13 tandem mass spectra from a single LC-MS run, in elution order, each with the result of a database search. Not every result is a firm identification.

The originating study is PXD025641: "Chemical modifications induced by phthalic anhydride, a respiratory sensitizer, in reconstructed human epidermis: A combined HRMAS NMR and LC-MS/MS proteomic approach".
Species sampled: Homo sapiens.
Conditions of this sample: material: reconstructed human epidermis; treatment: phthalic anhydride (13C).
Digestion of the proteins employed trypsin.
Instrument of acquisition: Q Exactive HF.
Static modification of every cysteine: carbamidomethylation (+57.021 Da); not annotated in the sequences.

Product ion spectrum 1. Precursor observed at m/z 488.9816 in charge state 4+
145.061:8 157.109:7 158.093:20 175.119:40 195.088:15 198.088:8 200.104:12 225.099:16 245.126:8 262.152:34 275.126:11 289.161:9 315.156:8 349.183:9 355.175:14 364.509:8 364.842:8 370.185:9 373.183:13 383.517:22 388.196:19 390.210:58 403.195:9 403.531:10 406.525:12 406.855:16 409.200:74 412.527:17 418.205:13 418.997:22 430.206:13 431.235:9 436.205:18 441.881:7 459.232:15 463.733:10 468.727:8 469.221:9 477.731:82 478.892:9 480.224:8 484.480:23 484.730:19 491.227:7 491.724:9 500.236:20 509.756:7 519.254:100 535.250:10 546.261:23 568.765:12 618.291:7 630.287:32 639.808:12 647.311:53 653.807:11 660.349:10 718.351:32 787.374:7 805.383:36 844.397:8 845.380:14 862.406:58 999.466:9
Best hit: RSGSASR(cit)NHHGSAQEQSR
Reliability: moderate
Other candidates: RSGSASRN(deam)HHGSAQEQSR (very low)
Protein match: Filaggrin (FLG, P20930)
Position in protein: 2259-2276
Species: Homo sapiens
Precursor neutral mass: 1951.897 Da
Peak annotations (first sequence): 145.06: internal SG; 157.11: y1-18; 158.09: y1-17; 175.12: y1; 195.09: internal HG; 200.10: internal AQ; 245.13: y2-17; 262.15: y2; 275.13: internal HH; 315.16: y5-18^2; 364.51: b10^3; 364.84: b10^3 M+1; 370.19: b4-18; 373.18: y3-17; 383.52: b11^3; 388.20: b4; 390.21: y3; 403.20: y7^2; 409.20: b8^2; 412.53: b12^3; 430.21: internal ASR(cit)N; 431.24: a5; 436.21: b13^3; 459.23: b5; 468.73: b9-18^2; 469.22: b9-17^2; 477.73: b9^2; 478.89: b14^3; 484.48: p-18^4; 484.73: p-17^4; 491.23: y9-18^2; 491.72: y9-17^2; 500.24: y9^2; 519.25: y4; 546.26: b6; 568.77: y10^2; 618.29: b12^2; 630.29: y5-17; 647.31: y5; 653.81: b13^2; 718.35: y6; 787.37: y7-18; 805.38: y7; 844.40: y8-18; 845.38: y8-17; 862.41: y8; 999.47: y9

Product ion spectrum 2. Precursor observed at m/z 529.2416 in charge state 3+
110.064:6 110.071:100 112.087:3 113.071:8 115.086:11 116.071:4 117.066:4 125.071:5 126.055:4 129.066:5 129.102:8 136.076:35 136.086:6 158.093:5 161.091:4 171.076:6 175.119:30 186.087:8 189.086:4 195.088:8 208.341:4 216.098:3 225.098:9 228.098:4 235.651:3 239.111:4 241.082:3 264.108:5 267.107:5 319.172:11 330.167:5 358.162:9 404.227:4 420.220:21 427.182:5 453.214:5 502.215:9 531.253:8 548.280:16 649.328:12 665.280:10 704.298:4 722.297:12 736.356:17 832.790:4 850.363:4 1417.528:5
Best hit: (+26)-HGHSGYGQSTQTGSR
Reliability: moderate
Precursor neutral mass: 1584.703 Da
Peak annotations: 110.07: imm H; 112.09: imm R-17; 136.08: imm Y; 136.09: a1; 158.09: y1-17; 161.09: internal ST-28; 171.08: internal ST-18; 175.12: y1; 186.09: internal GQ; 189.09: internal ST; 195.09: internal GH; 216.10: internal QS; 225.10: internal HS; 319.17: y3; 330.17: a3; 358.16: b3; 420.22: y4; 427.18: b4-18; 502.22: b5; 531.25: y5-17; 548.28: y5; 649.33: y6; 665.28: b6; 722.30: b7; 736.36: y7; 850.36: b8

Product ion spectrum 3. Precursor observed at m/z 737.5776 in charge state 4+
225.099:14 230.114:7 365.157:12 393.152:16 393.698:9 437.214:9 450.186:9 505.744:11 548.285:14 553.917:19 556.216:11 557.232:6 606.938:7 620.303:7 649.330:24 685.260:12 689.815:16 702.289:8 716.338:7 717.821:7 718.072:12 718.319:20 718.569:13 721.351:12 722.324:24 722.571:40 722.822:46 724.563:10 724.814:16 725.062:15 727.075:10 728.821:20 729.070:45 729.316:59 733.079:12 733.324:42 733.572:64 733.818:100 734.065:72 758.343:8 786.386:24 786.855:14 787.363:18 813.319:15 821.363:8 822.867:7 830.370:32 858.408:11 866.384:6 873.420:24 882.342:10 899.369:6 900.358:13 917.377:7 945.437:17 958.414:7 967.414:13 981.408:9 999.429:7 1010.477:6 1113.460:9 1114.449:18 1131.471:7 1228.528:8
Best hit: QGSHYEQSVDRSGHSGSHHSHTTSQGR isolated at M+1
Reliability: moderate
Other candidates: QGSYHEQSVDRSGHSGSHHSHTTSQGR isolated at M+1 (very low)
Precursor neutral mass: 2946.281 Da (M+1 peak)
Peak annotations (first sequence): 393.15: b4-17; 393.70: y7^2; 437.21: y8^2; 450.19: b8-18^2; 505.74: y9^2; 548.29: y5; 553.92: y16^3; 556.22: b5-17; 557.23: b10-18^2; 649.33: y6; 685.26: b6-17; 689.82: y13^2; 702.29: b6; 733.08: p-17^4; 733.32: p-17^4 M+1; 733.57: p-17^4 M+2; 733.82: p-17^4 M+3; 758.34: y14^2; 786.39: y7; 786.86: y15^2; 787.36: y15^2 M+1; 813.32: b7-17; 821.36: y16-18^2; 830.37: y16^2; 873.42: y8; 899.37: b8-18; 900.36: b8-17; 917.38: b8; 1010.48: y9; 1113.46: b10-18; 1114.45: b10-17; 1131.47: b10

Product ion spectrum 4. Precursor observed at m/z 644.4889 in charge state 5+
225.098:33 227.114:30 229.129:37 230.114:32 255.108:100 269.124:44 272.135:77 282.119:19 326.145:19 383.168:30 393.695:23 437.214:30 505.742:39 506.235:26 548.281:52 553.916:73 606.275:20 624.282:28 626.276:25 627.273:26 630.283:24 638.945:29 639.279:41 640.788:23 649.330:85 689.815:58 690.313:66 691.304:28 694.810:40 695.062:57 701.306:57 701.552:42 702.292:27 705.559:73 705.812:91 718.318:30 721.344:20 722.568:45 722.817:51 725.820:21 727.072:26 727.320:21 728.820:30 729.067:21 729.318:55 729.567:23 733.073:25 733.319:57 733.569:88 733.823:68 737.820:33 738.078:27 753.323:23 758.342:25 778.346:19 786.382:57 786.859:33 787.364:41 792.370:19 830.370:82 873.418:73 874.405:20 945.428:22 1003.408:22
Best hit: GGRQGSYHEQSVDRSGHSGSHHSHTTSQGR isolated at M+2
Reliability: very low
Other candidates: GGRQ(deam)GSYHEQSVDRSGHSGSHHSHTTSQGR isolated at M+1 (very low); GGRQGSYHEQ(deam)SVDRSGHSGSHHSHTTSQGR isolated at M+1 (very low)
Protein match: Filaggrin (FLG, P20930)
Position in protein: 3767-3796
Species: Homo sapiens
Precursor neutral mass: 3217.408 Da (M+2 peak)
Peak annotations (first sequence): 272.14: b6^2; 282.12: internal SGH; 326.15: internal SHT; 393.70: y7^2; 437.21: y8^2; 505.74: y9^2; 548.28: y5; 553.92: y16^3; 649.33: y6; 689.82: y13^2; 690.31: y13^2 M+1; 701.31: b13^2; 758.34: y14^2; 778.35: y15-17^2; 786.38: y7; 786.86: y15^2; 787.36: y15^2 M+1; 830.37: y16^2; 873.42: y8

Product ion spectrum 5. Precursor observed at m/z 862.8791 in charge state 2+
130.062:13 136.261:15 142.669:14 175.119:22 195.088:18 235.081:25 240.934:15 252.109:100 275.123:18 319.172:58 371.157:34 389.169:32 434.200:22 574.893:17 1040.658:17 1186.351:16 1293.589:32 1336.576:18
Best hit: NHHGSAWEQ(deam)SRDGSR
Reliability: moderate
Precursor neutral mass: 1723.744 Da
Peak annotations: 175.12: y1; 195.09: internal HG; 235.08: b2-17; 252.11: b2; 275.12: internal HH; 319.17: y3; 371.16: b3-18; 389.17: b3; 434.20: y4; 1336.58: y12

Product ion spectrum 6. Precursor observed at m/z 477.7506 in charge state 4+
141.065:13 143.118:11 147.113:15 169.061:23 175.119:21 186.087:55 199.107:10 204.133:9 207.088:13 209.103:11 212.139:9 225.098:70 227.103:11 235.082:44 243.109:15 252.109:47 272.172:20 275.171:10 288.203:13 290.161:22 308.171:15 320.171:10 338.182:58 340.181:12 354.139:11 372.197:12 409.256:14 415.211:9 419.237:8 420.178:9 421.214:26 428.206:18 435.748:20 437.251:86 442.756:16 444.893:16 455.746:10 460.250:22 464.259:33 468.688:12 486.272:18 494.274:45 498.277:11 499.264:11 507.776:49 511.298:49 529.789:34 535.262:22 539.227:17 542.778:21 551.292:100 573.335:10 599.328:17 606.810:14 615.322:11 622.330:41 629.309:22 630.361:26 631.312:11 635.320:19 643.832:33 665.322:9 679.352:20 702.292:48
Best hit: HSLVGQGQSSGPR(cit)TSRPR
Reliability: low
Other candidates: HSLVGQGQSSGPRTSR(cit)PR (low)
Protein match: Filaggrin (FLG, P20930)
Position in protein: 2222-2239
Species: Homo sapiens
Precursor neutral mass: 1906.973 Da
Peak annotations (first sequence): 175.12: y1; 186.09: internal GQ; 207.09: b2-18; 225.10: b2; 243.11: internal GQG; 272.17: y2; 320.17: b3-18; 338.18: b3; 340.18: b7^2; 409.26: a4; 419.24: b4-18; 435.75: y7^2; 437.25: b4; 455.75: y8-17^2; 464.26: y8^2; 494.27: b5; 498.28: y4-17; 499.26: y9-17^2; 507.78: y9^2; 542.78: y10-17^2; 551.29: y10^2; 599.33: y5-17; 606.81: y11-17^2; 615.32: y11^2; 622.33: b6; 635.32: y12-17^2; 643.83: y12^2; 679.35: b7

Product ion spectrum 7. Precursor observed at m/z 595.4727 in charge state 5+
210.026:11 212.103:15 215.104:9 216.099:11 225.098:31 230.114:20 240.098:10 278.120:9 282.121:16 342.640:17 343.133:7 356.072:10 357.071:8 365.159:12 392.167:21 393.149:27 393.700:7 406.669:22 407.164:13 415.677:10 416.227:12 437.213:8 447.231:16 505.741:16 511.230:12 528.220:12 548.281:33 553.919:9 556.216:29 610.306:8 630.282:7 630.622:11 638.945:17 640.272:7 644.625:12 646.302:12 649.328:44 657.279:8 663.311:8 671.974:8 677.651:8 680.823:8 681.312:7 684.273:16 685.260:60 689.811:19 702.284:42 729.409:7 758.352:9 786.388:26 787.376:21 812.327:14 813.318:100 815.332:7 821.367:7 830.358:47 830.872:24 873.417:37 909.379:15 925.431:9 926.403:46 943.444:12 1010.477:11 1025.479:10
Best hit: QGSHYEQLVDRSGHSGSHHSHTTSQGR isolated at M+1
Reliability: high
Cleavages seen: 13 of 26
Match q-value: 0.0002
Protein match: Filaggrin (FLG, P20930)
Position in protein: 2474-2500
Species: Homo sapiens
Precursor neutral mass: 2972.327 Da (M+1 peak)
Order taken from the database: Q1-E6, V9-R11, S12-G13, G16-H18, S24-R27
Peak annotations: 215.10: internal VD; 216.10: internal SQ; 225.10: internal SH; 278.12: b5-18^2; 282.12: internal GSH; 342.64: b6-18^2; 343.13: b6-17^2; 392.17: b4-18; 393.15: b4-17; 393.70: y7^2; 406.67: b7-18^2; 407.16: b7-17^2; 415.68: b7^2; 437.21: y8^2; 447.23: y4; 505.74: y9^2; 548.28: y5; 553.92: y16^3; 556.22: b5-17; 646.30: y12^2; 649.33: y6; 681.31: y13-17^2; 684.27: b6-18; 685.26: b6-17; 689.81: y13^2; 702.28: b6; 758.35: y14^2; 786.39: y7; 812.33: b7-18; 813.32: b7-17; 821.37: y16-18^2; 830.36: b7; 873.42: y8; 925.43: b8-18; 926.40: b8-17; 943.44: b8; 1010.48: y9; 1025.48: b9-17

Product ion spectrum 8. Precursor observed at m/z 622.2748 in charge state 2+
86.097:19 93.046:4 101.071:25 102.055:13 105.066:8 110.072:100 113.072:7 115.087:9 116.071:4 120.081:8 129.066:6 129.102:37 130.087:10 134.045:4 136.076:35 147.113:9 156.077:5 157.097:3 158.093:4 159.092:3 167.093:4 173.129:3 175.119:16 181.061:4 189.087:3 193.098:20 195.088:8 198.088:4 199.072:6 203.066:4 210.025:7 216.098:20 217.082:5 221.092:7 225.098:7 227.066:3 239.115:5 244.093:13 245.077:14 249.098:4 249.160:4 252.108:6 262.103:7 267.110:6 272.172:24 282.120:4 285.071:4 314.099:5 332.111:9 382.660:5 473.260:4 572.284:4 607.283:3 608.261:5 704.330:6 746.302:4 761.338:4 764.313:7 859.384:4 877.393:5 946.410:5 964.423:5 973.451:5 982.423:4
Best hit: EHGHFSSLSQD
Reliability: low
Precursor neutral mass: 1242.535 Da
Peak annotations: 86.10: imm L/I; 101.07: imm Q; 102.06: a1; 110.07: imm H; 120.08: imm F; 134.05: y1; 239.12: a2; 244.09: y2-18; 245.08: y2-17; 249.10: b2-18; 262.10: y2; 267.11: b2; 332.11: y3-17; 382.66: b7-18^2; 608.26: b5; 764.31: b7-18; 877.39: b8-18; 964.42: b9-18; 982.42: b9

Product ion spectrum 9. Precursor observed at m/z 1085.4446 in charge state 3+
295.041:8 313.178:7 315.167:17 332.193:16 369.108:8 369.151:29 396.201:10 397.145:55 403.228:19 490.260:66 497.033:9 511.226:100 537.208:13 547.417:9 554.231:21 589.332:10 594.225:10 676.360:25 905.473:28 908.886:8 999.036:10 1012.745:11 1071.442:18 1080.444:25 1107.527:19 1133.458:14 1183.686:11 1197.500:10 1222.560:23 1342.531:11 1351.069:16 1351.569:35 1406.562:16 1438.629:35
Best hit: DSGHR(cit)GYSGSQASDSEGHSEDSDTQSVSAQGK
Reliability: low
Precursor neutral mass: 3253.312 Da
Peak annotations: 315.17: y3-17; 332.19: y3; 369.15: a4; 397.15: b4; 403.23: y4; 490.26: y5; 537.21: b5-17; 554.23: b5; 589.33: y6; 594.23: b6-17; 676.36: y7; 905.47: y9; 1107.53: y11; 1133.46: b11; 1197.50: y24^2; 1222.56: y12; 1342.53: y27-17^2; 1351.07: y27^2; 1351.57: y27^2 M+1; 1406.56: b14; 1438.63: y14

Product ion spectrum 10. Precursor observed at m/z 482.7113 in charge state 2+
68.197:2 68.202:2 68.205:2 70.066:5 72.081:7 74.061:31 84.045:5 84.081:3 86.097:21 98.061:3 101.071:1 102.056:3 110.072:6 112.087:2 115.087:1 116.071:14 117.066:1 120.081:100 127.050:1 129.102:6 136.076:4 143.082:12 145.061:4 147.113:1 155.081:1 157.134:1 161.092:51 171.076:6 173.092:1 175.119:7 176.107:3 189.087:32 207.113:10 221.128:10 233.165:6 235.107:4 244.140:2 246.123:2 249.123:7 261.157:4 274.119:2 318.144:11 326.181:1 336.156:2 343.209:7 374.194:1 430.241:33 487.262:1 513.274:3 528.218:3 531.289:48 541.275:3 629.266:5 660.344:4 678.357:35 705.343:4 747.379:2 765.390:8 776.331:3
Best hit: TSFTSVS(ph)R
Reliability: high
Cleavages seen: 4 of 7
Protein match: Keratin, type II cytoskeletal 5 (KRT5, P13647)
Position in protein: 30-37
Species: Homo sapiens
Precursor neutral mass: 963.408 Da
Order taken from the database: T1-S2, S5-S7
Peak annotations: 72.08: imm V; 74.06: a1; 112.09: imm R-17; 120.08: imm F; 161.09: a2; 171.08: b2-18; 175.12: y1; 189.09: b2; 207.11: internal SF-28; 221.13: internal FT-28; 235.11: internal SF; 244.14: y2-98; 249.12: internal FT; 318.14: b3-18; 336.16: b3; 343.21: y3-98; 430.24: y4-98; 528.22: y4; 531.29: y5-98; 629.27: y5; 678.36: y6-98; 765.39: y7-98; 776.33: y6

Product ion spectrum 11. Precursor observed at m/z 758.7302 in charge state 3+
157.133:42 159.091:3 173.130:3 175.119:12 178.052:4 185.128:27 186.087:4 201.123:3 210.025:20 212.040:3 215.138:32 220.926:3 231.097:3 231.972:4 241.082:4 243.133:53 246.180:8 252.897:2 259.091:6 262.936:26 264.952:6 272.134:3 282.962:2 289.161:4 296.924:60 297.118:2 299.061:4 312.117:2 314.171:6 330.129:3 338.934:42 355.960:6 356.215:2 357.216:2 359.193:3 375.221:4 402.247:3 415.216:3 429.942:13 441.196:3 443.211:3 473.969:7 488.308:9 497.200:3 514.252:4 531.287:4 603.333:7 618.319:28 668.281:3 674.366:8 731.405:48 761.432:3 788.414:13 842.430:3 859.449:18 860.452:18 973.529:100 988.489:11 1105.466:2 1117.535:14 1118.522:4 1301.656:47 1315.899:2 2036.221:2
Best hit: EKGMITVTDPDLIEKSNLNR isolated at M+1
Reliability: low
Precursor neutral mass: 2273.169 Da (M+1 peak)
Peak annotations: 175.12: y1; 272.13: y2-17; 289.16: y2; 356.22: internal LIE; 402.25: y3; 441.20: internal DPDL; 603.33: y5; 731.41: y6; 842.43: b8-18; 860.45: b8; 973.53: y8

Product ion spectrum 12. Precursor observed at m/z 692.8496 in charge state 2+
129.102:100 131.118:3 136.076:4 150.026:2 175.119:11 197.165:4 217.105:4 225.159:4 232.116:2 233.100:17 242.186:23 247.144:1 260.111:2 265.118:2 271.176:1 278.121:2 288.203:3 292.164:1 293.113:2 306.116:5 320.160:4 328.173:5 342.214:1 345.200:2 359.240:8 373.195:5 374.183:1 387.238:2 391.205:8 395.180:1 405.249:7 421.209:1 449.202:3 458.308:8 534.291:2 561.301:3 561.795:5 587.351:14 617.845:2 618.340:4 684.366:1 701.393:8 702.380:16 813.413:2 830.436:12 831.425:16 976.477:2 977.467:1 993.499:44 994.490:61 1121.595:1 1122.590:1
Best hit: no peptide assigned
Precursor neutral mass: 1383.685 Da

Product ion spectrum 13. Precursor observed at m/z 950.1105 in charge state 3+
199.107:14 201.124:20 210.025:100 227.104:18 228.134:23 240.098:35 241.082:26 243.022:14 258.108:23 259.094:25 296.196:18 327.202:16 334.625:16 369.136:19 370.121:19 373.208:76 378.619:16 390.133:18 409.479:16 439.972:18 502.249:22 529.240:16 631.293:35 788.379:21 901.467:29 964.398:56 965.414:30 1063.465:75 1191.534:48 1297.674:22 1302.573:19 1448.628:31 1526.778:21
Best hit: QYREEEEVQQEEEQLLREEPEK isolated at M+1
Reliability: low
Other candidates: QYREEEEVQQEEEQ(deam)LLREEPEK (very low); QYREEEEVQQ(deam)EEEQLLREEPEK (very low)
Protein match: Trichohyalin (TCHH, Q07283)
Position in protein: 1139-1160
Species: Homo sapiens
Precursor neutral mass: 2847.310 Da (M+1 peak)
Peak annotations (first sequence): 199.11: internal EP-28; 227.10: internal EP; 228.13: internal VQ; 240.10: internal QE-18; 241.08: internal EE-18; 258.11: internal QE; 259.09: internal EE; 373.21: y3; 502.25: y4; 631.29: y5; 964.40: b7; 965.41: b15-18^2; 1063.47: b8; 1191.53: b9; 1302.57: b10-17; 1448.63: b11